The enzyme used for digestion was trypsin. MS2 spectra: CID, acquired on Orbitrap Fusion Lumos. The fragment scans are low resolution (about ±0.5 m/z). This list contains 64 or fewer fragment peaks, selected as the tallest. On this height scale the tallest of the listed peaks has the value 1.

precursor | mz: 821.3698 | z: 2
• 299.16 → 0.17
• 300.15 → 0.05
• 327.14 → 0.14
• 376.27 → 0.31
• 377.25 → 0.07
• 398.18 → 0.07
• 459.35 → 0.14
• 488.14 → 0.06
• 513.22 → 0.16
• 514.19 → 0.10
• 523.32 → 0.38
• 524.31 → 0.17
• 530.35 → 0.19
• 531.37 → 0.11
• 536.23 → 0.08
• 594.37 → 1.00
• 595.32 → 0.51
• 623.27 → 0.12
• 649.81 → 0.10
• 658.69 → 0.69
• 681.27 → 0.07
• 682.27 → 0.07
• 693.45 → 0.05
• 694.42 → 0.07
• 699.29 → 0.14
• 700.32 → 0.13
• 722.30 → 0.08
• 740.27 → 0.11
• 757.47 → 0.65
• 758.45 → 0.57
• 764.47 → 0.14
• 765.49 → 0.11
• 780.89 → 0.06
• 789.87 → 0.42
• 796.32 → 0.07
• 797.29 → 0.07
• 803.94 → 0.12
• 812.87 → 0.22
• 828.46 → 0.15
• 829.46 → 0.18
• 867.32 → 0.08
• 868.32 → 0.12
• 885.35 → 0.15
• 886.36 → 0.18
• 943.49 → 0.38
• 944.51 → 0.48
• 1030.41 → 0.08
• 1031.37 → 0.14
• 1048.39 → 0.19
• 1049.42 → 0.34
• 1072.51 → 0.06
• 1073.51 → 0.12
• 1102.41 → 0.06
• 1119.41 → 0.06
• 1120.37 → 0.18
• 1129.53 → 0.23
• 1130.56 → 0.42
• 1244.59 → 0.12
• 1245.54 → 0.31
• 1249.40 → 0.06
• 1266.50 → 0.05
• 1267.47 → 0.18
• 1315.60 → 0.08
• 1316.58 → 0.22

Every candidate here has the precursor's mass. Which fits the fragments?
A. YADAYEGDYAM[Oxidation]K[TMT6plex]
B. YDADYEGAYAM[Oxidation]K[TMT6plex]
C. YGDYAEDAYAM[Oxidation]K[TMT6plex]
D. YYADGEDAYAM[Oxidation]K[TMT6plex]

D
Tally of matched b and y ions: 9 for A, 11 for B, 13 for C and 21 for D.

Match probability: 99%
Fragment assignments:
376.27 → y1
523.32 → y2
594.37 → y3
757.47 → y4
828.46 → y5
943.49 → y6
1072.51 → y7
1129.53 → y8
1244.59 → y9
623.27 → y9(2+)
1315.60 → y10
658.69 → y10(2+)
327.14 → b2
398.18 → b3
513.22 → b4
699.29 → b6
885.35 → b8
1048.39 → b9
1119.41 → b10
1266.50 → b11
681.27 → b6-H2O
796.32 → b7-H2O
797.29 → b7-NH3
867.32 → b8-H2O
1030.41 → b9-H2O
1102.41 → b10-NH3
299.16 → a2
377.25 → y1+i
524.31 → y2+i
595.32 → y3+i